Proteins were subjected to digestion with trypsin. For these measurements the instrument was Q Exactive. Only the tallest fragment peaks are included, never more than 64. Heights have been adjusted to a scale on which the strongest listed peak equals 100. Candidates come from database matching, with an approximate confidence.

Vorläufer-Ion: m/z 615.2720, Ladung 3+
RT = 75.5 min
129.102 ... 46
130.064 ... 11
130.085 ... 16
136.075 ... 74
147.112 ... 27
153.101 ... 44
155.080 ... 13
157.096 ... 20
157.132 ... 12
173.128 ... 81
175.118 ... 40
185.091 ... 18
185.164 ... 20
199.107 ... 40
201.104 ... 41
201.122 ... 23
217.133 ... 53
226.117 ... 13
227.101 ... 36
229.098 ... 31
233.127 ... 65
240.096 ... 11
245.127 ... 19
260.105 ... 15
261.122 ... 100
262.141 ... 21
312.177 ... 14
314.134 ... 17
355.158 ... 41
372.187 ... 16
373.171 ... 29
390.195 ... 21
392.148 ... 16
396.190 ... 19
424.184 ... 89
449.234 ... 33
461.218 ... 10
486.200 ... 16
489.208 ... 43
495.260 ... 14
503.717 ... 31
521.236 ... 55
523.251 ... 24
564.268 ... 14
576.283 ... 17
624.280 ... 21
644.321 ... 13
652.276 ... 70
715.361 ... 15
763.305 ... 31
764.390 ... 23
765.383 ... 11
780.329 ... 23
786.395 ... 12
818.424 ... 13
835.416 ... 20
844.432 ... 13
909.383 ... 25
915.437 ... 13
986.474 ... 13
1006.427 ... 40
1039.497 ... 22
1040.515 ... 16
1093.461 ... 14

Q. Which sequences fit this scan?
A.
1. PMPYYVSPEQMMQDK, probability 0.99

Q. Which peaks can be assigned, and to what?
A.
y4(2+) 261.12
int. PYY 424.18
Imm-Y 136.08
b5 652.28
y4 521.24
y1-H2O 129.10
b4 489.21
int. PEQ 355.16
a2 201.10
y8 1006.43
y6-NH3 763.31
y8(2+) 503.72
b2 229.10
y3-NH3 373.17
y1 147.11
y7 909.38
int. PYYV 523.25
y6 780.33
y2 262.14
a5 624.28
y3 390.20
int. SPE 314.13
y3-H2O 372.19
y1-NH3 130.09
int. PEQM 486.20
y9 1093.46
a4 461.22

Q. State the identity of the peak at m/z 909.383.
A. That's y7 at m/z 909.383, in other words the last 7 residues (EQMMQDK), charge 1+.

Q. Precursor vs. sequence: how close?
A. The m/z should be 615.2736 in theory, so the error is -2.7 ppm.

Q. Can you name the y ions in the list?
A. y1, y2, y3, y4, y6, y7, y8 and y9.